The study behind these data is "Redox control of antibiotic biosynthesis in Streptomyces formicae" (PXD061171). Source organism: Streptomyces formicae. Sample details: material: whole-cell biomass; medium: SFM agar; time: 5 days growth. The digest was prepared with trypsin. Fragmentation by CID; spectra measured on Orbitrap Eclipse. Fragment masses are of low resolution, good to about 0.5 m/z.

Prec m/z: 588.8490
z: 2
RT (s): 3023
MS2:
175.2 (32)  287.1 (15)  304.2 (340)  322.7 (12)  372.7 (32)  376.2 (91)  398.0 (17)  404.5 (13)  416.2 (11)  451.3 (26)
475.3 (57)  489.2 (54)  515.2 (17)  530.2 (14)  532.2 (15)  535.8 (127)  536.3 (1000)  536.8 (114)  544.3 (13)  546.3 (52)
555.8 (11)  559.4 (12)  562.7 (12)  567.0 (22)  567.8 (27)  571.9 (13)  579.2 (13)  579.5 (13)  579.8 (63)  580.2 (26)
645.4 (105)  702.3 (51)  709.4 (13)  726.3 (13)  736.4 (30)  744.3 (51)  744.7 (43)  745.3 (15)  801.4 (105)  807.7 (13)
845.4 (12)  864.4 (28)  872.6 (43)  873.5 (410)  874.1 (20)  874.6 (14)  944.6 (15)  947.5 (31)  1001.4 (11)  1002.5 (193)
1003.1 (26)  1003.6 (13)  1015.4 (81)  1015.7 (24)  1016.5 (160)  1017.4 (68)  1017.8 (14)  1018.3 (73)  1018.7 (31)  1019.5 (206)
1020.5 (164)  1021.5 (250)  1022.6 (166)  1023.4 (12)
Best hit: (+304.21)-AVAVVEER (99%)
Modified residues: a TMTpro tag on the N-terminus; Precursor error: -0.0 ppm; Bond coverage: 6 of 7; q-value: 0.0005; Taxon: Streptomyces formicae
Matched peaks:
- b6, 873.5
- y2, 304.2
- b7, 1002.5
- y7, 801.4
- b4, 645.4
- b1, 376.2
- prec-H2O²⁺, 579.8
- b2, 475.3
- b3, 546.3
- y6, 702.3
- y1, 175.2